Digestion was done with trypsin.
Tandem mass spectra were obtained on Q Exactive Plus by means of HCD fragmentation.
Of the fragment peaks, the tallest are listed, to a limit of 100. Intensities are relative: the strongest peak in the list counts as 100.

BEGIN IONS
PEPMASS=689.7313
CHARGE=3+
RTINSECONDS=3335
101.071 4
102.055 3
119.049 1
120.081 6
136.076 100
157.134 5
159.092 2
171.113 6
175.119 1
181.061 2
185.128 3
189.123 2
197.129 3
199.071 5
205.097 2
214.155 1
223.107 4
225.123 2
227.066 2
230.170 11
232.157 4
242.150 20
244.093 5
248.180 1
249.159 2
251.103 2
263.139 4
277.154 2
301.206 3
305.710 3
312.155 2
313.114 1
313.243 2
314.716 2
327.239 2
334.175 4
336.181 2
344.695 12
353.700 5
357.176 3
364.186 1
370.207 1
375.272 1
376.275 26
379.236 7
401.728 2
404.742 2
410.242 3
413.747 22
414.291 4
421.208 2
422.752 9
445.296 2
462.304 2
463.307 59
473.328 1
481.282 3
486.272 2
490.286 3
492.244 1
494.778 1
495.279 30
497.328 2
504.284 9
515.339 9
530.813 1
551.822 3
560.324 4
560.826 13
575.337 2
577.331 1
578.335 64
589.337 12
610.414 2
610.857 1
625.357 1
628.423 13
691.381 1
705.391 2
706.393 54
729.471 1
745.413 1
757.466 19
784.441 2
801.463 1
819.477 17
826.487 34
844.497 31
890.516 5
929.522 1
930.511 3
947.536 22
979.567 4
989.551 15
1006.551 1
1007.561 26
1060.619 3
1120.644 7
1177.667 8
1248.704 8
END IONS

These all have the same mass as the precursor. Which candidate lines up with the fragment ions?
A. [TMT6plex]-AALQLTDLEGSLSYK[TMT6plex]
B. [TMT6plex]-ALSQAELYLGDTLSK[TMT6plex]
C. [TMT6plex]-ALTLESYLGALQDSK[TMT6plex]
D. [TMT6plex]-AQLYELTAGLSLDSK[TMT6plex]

C ([TMT6plex]-ALTLESYLGALQDSK[TMT6plex]). Counting the matched b and y ions gives 4 for A, 5 for B, 22 for C and 8 for D.

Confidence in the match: 99%
Fragment annotation: immonium Q (101.07) | immonium E (102.06) | immonium Y (136.08) | internal-AL-CO (157.13) | internal-LG (171.11) | internal-AL (185.13) | internal-LQ-CO (214.16) | internal-SY-CO (223.11) | intact tag (230.17) | y2++ (232.16) | internal-LQ (242.15) | internal-QD (244.09) | internal-YL-CO (249.16) | internal-SY (251.10) | internal-YL (277.15) | b1 (301.21) | internal-YLG (334.18) | y4-H2O++ (344.70) | y4++ (353.70) | internal-LQD (357.18) | internal-SYL (364.19) | internal-GALQ (370.21) | y1 (376.28) | y5-NH3++ (401.73) | y5++ (410.24) | b2 (414.29) | internal-SYLG (421.21) | y2-H2O (445.30) | y2 (463.31) | b3-H2O (497.33) | b3 (515.34) | y8++ (530.81) | y3-H2O (560.32) | y3 (578.34) | b4-H2O (610.41) | b4 (628.42) | y4 (706.39) | a5 (729.47) | b5 (757.47) | y5-H2O (801.46) | y5 (819.48) | b6-H2O (826.49) | b6 (844.50) | y6 (890.52) | y7-H2O (929.52) | y7-NH3 (930.51) | y7 (947.54) | a7 (979.57) | b7-H2O (989.55) | b7 (1007.56) | y8 (1060.62) | b8 (1120.64) | b9 (1177.67) | b10 (1248.70)